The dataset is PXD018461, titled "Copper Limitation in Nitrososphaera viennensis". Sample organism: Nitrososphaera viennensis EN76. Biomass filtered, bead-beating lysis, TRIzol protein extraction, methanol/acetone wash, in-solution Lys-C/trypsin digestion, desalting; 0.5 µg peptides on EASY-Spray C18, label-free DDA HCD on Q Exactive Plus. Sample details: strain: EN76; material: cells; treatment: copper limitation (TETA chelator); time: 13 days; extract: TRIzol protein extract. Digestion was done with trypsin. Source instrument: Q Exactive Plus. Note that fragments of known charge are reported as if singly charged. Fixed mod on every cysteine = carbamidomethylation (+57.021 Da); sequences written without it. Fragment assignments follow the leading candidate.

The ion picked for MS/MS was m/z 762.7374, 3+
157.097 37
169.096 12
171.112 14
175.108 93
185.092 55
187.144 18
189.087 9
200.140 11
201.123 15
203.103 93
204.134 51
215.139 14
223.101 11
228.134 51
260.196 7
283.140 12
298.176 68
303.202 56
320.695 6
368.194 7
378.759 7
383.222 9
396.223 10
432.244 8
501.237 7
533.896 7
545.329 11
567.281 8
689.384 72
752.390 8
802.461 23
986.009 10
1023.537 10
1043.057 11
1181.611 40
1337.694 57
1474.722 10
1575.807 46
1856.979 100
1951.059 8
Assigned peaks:
204.134  y2 +GK
303.202  y3 +V
432.244  y4 +E
545.329  y5 +L
689.384  y7 +GS
802.461  y8 +L
1181.611  y11 +SEY
1337.694  y13 +GV
1575.807  y15 +TH
1856.979  y18 +PAI
986.009  y19++ +N
203.103  b2 +TT
185.092  b2-H2O
298.176  b3-H2O
175.108  a2
157.097  int. GV
169.096  int. PA
171.112  int. LG
187.144  int. TI-CO
200.140  int. IN-CO
201.123  int. SL
215.139  int. TI
228.134  int. IN
283.140  int. NPA
396.223  int. INPA
Candidates:
  TTINPAITHGVSEYLGSLEVGK [very high, 99%]
Mass error: +0.0 ppm; Share of listed intensity explained: 89%; Cleavages seen: 12 of 21; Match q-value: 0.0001; Organism: Nitrososphaera viennensis; Observed mass: 2285.190 Da; Residues whose order the peaks leave open: P5-I7, T8-H9, G10-V11, S12-Y14, G16-S17, G21-K22